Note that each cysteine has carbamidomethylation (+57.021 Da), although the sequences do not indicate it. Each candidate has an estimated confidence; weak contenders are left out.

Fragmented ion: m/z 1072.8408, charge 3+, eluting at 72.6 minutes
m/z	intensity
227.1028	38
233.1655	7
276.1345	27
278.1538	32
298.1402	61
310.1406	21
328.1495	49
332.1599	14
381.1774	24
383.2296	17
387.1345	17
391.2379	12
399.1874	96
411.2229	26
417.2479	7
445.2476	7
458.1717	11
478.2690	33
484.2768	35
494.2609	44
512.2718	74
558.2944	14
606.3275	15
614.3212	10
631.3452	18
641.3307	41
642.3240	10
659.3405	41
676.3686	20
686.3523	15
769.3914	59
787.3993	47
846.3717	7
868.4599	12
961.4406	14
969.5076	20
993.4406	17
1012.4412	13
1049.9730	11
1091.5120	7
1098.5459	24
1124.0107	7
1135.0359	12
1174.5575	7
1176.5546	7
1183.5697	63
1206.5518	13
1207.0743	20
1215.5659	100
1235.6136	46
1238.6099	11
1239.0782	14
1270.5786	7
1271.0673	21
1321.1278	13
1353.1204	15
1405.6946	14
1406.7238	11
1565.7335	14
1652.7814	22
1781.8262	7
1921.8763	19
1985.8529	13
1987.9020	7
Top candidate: TPEALFQPSFLGM(ox)ESCGIHETVYQSIMK
Match probability: 0.99
Competing matches: n/a
PTMs: oxidation on M13; Theoretical neutral mass: 3215.4977 Da; Intensity explained: 81%; Bond coverage: 19 of 27; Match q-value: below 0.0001; Protein match: Actin, larval muscle (Act79B, P02574); Residues: 258-285
Marked peaks:
227.1028 → int. PE
276.1345 → int. FQ
278.1538 → y2
298.1402 → int. PEA
310.1406 → b3-H2O
328.1495 → b3
332.1599 → int. PSF
381.1774 → b4-H2O
391.2379 → y3
399.1874 → b4
411.2229 → int. PEAL
445.2476 → int. PSFL
478.2690 → y4
484.2768 → a5
494.2609 → b5-H2O
512.2718 → b5
558.2944 → int. PEALF
606.3275 → y5
631.3452 → a6
641.3307 → b6-H2O
659.3405 → b6
686.3523 → int. PEALFQ
769.3914 → y6
787.3993 → b7
868.4599 → y7
961.4406 → y17-CH4SO^2
969.5076 → y8
993.4406 → y17^2
1049.9730 → y18^2
1098.5459 → y9
1206.5518 → y21-H2O^2
1215.5659 → y21^2
1235.6136 → y10
1270.5786 → y22-H2O^2
1271.0673 → y22-NH3^2
1321.1278 → y23-CH4SO^2
1353.1204 → y23^2
1565.7335 → y13
1652.7814 → y14
1781.8262 → y15
1921.8763 → y17-CH4SO
1985.8529 → y17

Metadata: The sample under study is from Drosophila melanogaster. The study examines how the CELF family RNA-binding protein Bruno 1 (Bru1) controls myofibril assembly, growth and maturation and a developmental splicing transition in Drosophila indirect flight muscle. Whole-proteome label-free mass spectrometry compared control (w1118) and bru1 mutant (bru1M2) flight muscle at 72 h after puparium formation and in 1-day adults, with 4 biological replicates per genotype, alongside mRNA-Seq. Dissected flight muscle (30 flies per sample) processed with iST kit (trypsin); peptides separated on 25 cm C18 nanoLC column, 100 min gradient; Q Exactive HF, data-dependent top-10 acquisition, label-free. Recorded for this sample: material: flight muscle. Protease: trypsin. Mass spectrometer Q Exactive HF, fragmentation HCD.